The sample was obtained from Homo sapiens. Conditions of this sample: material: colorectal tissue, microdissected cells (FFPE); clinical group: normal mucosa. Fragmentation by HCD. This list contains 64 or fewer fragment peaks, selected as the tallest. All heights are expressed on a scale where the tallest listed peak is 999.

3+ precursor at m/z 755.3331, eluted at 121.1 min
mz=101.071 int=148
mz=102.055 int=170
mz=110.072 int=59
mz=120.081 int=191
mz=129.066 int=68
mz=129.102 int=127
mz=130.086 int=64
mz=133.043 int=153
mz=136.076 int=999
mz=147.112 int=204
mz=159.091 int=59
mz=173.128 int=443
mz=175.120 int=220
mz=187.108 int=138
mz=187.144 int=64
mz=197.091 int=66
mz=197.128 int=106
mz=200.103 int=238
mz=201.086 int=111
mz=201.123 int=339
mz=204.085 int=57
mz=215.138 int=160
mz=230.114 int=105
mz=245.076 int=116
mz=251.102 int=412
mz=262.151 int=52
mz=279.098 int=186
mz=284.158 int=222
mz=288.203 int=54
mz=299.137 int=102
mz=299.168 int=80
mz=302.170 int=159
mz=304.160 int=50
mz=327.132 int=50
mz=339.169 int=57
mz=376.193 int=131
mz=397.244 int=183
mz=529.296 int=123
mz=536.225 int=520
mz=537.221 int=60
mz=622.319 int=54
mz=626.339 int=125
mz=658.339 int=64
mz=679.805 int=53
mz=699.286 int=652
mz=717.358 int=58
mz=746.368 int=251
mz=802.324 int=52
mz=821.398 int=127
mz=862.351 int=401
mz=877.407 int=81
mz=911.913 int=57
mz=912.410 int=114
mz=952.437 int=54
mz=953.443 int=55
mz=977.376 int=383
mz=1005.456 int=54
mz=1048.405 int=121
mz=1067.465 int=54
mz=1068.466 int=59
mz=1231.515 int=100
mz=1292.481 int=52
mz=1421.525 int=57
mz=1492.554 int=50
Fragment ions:
175.120  y1 +R
262.151  y2 +S
376.193  y3 +N
536.225  y4 +C[Carbamidomethyl]
699.286  y5 +Y
862.351  y6 +Y
977.376  y7 +D
1048.405  y8 +A
1292.481  y10 +DE
1421.525  y11 +E
1492.554  y12 +A
201.123  b2 +SL
302.170  b3 +T
284.158  b3-18
397.244  b4-18
173.128  a2
129.066  int(GA)
187.144  int(LT-28)
197.128  int(LT-18)
200.103  int(AQ)
201.086  int(AE)
215.138  int(LT)
230.114  int(TGA)
245.076  int(ED)
251.102  int(DY-28)
279.098  int(DY)
299.137  int(YY-28)
327.132  int(YY)
101.071  imm Q
102.055  imm E
133.043  imm C(cam)
136.076  imm Y
Ranking:
  SLTITGAQAEDEADYYC[Carbamidomethyl]NSR | 0.99
Elemental formula: C93H142N26O38S; Theoretical neutral mass: 2262.9699 Da; Precursor error: +3.3 ppm; Intensity explained: 72%; Backbone bonds with an ion: 13 of 19; Source protein: Immunoglobulin lambda variable 3-19 (IGLV3-19, P01714); Organism: Homo sapiens; Precursor neutral mass: 2262.977 Da